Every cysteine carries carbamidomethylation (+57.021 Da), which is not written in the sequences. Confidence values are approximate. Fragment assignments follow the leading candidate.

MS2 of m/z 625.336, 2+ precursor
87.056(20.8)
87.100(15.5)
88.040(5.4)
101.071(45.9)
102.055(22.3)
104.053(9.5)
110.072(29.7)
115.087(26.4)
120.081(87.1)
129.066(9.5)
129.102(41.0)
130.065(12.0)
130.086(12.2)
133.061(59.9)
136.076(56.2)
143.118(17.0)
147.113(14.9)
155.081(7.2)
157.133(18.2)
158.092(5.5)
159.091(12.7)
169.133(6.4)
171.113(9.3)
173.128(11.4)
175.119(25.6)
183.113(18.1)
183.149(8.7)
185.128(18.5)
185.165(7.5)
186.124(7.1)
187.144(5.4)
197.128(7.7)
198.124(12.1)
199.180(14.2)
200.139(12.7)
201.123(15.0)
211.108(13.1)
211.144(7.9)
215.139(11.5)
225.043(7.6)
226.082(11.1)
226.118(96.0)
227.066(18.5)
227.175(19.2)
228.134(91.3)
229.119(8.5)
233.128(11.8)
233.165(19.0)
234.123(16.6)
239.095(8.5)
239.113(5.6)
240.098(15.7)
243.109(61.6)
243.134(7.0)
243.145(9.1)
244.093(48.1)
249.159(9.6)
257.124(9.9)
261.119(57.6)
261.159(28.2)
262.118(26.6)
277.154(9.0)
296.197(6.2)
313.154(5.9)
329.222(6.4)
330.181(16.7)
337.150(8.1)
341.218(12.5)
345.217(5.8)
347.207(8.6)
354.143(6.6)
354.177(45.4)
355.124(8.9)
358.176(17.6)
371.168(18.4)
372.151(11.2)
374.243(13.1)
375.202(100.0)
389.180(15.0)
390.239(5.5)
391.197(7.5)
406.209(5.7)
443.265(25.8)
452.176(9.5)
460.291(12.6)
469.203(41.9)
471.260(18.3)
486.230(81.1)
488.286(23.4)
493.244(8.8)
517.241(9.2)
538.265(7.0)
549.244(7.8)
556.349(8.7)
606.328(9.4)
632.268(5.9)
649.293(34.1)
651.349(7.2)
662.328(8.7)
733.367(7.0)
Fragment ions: {"y1": 133.061, "y2": 261.119, "y3": 389.180, "y4": 486.230, "y5": 649.293, "b2": 228.134, "b3": 375.202, "b4": 488.286, "y2-H2O": 243.109, "y2-NH3": 244.093, "y3-H2O": 371.168, "y3-NH3": 372.151, "y4-NH3": 469.203, "y5-NH3": 632.268, "b2-NH3": 211.108, "b3-NH3": 358.176, "b4-NH3": 471.260, "a2": 200.139, "a3": 347.207, "a4": 460.291, "int(PQQ)": 354.177, "int(FLL)": 374.243, "int(LLY)": 390.239, "int(YPQQ)": 517.241, "Imm-N": 87.056, "Imm-Q": 101.071, "Imm-F": 120.081, "Imm-Y": 136.076}
First choice: LNFLLYPQQN
Estimated probability: 0.99
Calculated monoisotopic mass: 1248.6503 Da
Cleavages seen: 8 of 9
Protein match: Heme transporter protein HuvB, putative periplasmic binding protein (huvB, B6EN28)
Location: 281-290
Measured neutral mass: 1248.657 Da
Stretches of unproven order: L1-N2

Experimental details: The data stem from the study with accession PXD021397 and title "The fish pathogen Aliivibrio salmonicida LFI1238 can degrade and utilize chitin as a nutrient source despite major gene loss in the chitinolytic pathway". Taxon: Aliivibrio salmonicida LFI1238. Conditions of this sample: strain: LFI1238; medium: minimal medium with 1% beta-chitin as sole carbon source; time: mid-exponential phase. Digest: trypsin. The measurements used Q Exactive as the mass spectrometer and HCD for fragmentation.